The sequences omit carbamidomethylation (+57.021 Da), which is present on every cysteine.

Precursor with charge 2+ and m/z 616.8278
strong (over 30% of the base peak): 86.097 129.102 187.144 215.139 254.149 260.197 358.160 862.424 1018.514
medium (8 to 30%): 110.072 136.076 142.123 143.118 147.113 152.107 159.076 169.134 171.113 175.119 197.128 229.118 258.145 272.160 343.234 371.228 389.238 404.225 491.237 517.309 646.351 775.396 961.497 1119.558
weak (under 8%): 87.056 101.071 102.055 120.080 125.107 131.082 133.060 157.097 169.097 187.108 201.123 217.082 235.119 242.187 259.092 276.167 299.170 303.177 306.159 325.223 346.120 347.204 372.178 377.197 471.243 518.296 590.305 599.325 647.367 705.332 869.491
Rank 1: LTGVSEELGATR
Match probability: 99%
Not ruled out: none
Mods: none; Elemental formula: C51H89N15O20; Calculated mass: 1231.6408 Da; Mass error: +0.2 ppm; Matched intensity: 71%; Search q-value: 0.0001; Species: Escherichia coli; Stretches of unproven order: none
Labelled peaks:
y_1 175.119
y_2 276.167
y_3 347.204
y_4 404.225
y_5 517.309
y_6 646.351
y_7 775.396
y_8 862.424
y_9 961.497
y_10 1018.514
y_11 1119.558
b_2 215.139
b_3 272.160
b_4 371.228
b_2-H2O 197.128
b_3-H2O 254.149
a_2 187.144
a_4 343.234
internal GV-CO 129.102
internal TG-CO 131.082
internal LG-CO 143.118
internal GV 157.097
internal TG 159.076
internal VS-H2O 169.097
internal LG 171.113
internal VS 187.108
internal SE 217.082
internal TGV 258.145
internal EE 259.092
internal EEL 372.178
immonium L/I 86.097
immonium E 102.055

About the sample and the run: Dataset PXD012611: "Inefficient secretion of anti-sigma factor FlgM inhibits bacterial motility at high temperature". The sample comes from Escherichia coli. Experimental condition: run type: fraction series; material: cells; pool: peptides of all growth temperatures (37°C and 42°C); extract: high pH reversed-phase peptide fraction. Proteolysis: trypsin. Recorded on Q Exactive.